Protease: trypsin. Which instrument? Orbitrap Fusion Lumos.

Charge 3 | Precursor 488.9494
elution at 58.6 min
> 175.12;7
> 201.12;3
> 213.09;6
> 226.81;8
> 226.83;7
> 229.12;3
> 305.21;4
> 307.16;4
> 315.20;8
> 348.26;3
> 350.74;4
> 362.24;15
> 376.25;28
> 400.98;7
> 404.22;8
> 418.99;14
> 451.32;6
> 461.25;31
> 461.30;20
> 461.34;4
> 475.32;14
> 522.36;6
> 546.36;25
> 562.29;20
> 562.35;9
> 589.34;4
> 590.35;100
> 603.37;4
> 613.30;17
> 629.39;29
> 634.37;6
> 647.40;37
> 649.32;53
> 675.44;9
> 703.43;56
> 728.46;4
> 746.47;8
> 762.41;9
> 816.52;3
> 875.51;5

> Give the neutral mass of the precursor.
(m/z − 1.00728) × 3 = 1463.826 Da.

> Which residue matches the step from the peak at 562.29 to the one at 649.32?
The residue matching the gap of 87.03 is serine (S), residue mass 87.03.

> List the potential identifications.
(+304.21)-GVELLSTGGTAR (99%)

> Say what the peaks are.
175.12: y1+
201.12: int LS
229.12: int VE
305.21: whole tag
362.24: b1+
404.22: y4+
461.25: y5+
461.30: b2+
562.29: y6+
562.35: a3+
590.35: b3+
649.32: y7+
675.44: a4+
703.43: b4+
762.41: y8+
816.52: b5+